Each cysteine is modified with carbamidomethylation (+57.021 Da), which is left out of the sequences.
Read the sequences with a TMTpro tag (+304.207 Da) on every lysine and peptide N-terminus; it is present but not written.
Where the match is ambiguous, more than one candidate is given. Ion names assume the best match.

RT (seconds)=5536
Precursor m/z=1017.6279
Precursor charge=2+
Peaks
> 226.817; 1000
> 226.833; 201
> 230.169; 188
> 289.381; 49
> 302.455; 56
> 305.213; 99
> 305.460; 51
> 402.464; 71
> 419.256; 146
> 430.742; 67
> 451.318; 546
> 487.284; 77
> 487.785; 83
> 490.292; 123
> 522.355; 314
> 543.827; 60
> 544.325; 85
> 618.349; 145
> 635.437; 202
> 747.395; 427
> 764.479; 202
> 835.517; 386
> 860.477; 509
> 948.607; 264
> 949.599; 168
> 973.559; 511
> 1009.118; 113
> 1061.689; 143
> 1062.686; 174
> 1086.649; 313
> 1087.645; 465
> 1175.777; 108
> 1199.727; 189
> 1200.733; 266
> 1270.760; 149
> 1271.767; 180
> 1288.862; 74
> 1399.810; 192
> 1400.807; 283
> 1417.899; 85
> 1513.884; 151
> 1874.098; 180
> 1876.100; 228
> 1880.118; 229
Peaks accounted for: [(305.213, "whole tag"), (419.256, "b2"), (451.318, "y1"), (490.292, "b3"), (522.355, "y2"), (618.349, "b4"), (635.437, "y3"), (747.395, "b5"), (764.479, "y4"), (835.517, "y5"), (860.477, "b6"), (948.607, "y6"), (973.559, "b7"), (1009.118, "prec-NH3++"), (1061.689, "y7"), (1062.686, "y7 isotope"), (1086.649, "b8"), (1199.727, "b9"), (1200.733, "b9 isotope"), (1270.760, "b10"), (1271.767, "b10 isotope"), (1399.810, "b11"), (1400.807, "b11 isotope")]
Putative peptide: GGAQELLLLAELAK (confidence 99%)
Mass error: +1.5 ppm; Share of listed intensity explained: 61%; Backbone bonds with an ion: 12 of 13; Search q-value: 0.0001; Source protein: Putative solute-binding periplasmic protein of ABC transport (ssuA, Q6MJM3); Position in protein: 150-163; Protein's organism: Bdellovibrio bacteriovorus; Observed mass: 2033.241 Da; Order not shown by the fragments: G1-G2

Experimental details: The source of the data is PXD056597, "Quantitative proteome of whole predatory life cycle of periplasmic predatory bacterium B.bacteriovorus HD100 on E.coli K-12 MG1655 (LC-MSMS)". The analysed material came from Bdellovibrio bacteriovorus HD100. Sample details: strain: HD100 and K-12 MG1655; material: cell pellet; genotype: wild type; medium: Ca/HEPES buffer. Digestion enzyme: trypsin. Measurements were performed with Orbitrap Fusion Lumos as the instrument.